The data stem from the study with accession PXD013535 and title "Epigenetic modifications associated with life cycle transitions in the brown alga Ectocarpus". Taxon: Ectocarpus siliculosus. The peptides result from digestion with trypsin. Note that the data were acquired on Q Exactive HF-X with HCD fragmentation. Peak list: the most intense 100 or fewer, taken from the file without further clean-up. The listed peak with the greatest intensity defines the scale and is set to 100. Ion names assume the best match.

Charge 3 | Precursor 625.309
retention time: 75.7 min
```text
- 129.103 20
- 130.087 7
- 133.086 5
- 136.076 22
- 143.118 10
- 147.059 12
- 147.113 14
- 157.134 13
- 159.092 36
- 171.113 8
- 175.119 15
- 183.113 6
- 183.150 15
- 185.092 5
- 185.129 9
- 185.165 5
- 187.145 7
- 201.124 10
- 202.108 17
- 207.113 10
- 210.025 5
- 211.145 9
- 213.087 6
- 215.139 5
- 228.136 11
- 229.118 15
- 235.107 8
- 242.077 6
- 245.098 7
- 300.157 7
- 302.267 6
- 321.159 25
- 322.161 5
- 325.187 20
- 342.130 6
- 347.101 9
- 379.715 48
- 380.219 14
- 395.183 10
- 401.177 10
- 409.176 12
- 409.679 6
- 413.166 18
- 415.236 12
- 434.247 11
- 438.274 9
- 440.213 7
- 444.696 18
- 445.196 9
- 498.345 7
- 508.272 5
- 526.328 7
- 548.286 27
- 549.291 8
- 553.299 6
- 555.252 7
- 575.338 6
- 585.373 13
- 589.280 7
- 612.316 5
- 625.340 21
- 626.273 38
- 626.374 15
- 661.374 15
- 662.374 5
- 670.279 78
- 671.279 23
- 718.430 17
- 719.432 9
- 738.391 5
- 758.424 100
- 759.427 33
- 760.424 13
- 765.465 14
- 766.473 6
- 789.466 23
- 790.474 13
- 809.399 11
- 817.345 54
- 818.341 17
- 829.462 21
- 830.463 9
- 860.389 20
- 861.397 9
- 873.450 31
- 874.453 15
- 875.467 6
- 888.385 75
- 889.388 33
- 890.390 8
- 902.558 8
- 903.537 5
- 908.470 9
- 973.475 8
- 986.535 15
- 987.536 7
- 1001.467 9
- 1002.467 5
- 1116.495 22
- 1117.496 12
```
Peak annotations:
- y1+ +K, 147.113
- y2+ +C(pam), 321.159
- y3+ +L, 434.247
- y4+ +N, 548.286
- y5+ +L, 661.374
- y6+ +P, 758.424
- y6++, 379.715
- y7+ +D, 873.450
- y8+ +L, 986.535
- b3+ +DRE, 401.177
- b5+ +PG, 555.252
- b6+ +D, 670.279
- b7+ +F, 817.345
- b7++, 409.176
- b8+ +A, 888.385
- b8++, 444.696
- b9+ +L, 1001.467
- b10+ +D, 1116.495
- y1-H2O+, 129.103
- y1-NH3+, 130.087
- a8+, 860.389
- a9+, 973.475
- int. AL-CO, 157.134
- int. PL-CO, 183.150
- int. DP-CO, 185.092
- int. AL, 185.129
- int. LD-CO, 201.124
- int. PL, 211.145
- int. DP, 213.087
- int. LN, 228.136
- int. LD, 229.118
- int. ALD, 300.157
- int. PLN, 325.187
- int. PLNL, 438.274
- int. DPLN, 440.213
- int. PLNLC(pam), 612.316
- y2+ M+1, 322.161
- y6++ M+1, 380.219
- b7++ M+1, 409.679
- b8++ M+1, 445.196
- y4+ M+1, 549.291
- y5+ M+1, 662.374
- b6+ M+1, 671.279
- y6+ M+1, 759.427
- y6+ M+2, 760.424
- b7+ M+1, 818.341
- a8+ M+1, 861.397
- y7+ M+1, 874.453
- b8+ M+1, 889.388
- b8+ M+2, 890.390
- y8+ M+1, 987.536
- b9+ M+1, 1002.467
- b10+ M+1, 1117.496
Proposed peptide: DREPGDFALDPLNLC(pam)K, fairly high
Theoretical neutral mass: 1872.9040 Da; Intensity explained: 65%; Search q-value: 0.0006; Species: Ectocarpus siliculosus; Precursor neutral mass: 1872.905 Da; Order not fixed by the main ion series: D1-E3, P4-G5